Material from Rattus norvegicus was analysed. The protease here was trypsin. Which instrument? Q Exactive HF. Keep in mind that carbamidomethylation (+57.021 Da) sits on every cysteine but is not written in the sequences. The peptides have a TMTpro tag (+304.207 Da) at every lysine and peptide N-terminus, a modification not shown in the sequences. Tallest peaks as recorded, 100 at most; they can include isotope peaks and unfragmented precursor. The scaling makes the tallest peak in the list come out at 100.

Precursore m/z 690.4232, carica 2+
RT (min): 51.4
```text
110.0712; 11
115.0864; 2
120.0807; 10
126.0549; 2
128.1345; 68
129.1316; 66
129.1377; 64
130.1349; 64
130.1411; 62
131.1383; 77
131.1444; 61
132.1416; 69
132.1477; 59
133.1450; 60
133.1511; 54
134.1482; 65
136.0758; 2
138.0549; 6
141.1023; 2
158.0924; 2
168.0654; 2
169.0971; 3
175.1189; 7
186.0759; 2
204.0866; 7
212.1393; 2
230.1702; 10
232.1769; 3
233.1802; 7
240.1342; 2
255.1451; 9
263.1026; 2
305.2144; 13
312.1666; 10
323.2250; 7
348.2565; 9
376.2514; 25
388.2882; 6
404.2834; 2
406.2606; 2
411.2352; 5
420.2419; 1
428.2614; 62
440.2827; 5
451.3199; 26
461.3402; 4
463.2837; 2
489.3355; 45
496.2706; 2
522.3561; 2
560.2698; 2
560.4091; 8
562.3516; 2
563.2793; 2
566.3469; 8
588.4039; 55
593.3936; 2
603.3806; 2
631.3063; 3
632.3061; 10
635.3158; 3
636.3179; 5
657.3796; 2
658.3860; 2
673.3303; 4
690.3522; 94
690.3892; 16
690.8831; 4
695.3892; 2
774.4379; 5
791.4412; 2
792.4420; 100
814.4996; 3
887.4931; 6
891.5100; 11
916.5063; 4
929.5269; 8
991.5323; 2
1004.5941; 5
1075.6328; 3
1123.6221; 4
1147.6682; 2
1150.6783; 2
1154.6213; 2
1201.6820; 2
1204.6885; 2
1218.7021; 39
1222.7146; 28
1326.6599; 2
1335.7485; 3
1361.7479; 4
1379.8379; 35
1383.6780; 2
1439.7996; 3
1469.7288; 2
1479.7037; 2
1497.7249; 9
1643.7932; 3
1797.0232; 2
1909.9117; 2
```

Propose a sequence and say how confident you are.
#1 ALVPEDK - confident, 99%

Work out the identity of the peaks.
reporter ion 128.1345 | reporter ion 129.1316 | reporter ion 129.1377 | reporter ion 130.1349 | reporter ion 130.1411 | reporter ion 131.1383 | reporter ion 131.1444 | reporter ion 132.1416 | reporter ion 132.1477 | reporter ion 133.1450 | reporter ion 133.1511 | reporter ion 134.1482 | cleaved tag 305.2144 | a1 348.2565 | b1 376.2514 | y1 451.3199 | a2 461.3402 | b2 489.3355 | a3 560.4091 | y2 566.3469 | b3 588.4039 | y3 695.3892 | y4-H2O 774.4379 | y4 792.4420 | b5 814.4996 | y5 891.5100 | b6 929.5269 | y6 1004.5941 | p 1379.8379

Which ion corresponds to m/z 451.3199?
That peak, m/z 451.3199, is y1: the last residue (K), charge 1+.

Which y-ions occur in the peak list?
y1, y2, y3, y4, y5 and y6.

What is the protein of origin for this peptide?
Solute carrier family 39 member 10 (Slc39a10, D4A517), residues 405 to 411.

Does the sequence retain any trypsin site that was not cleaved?
The peptide contains none.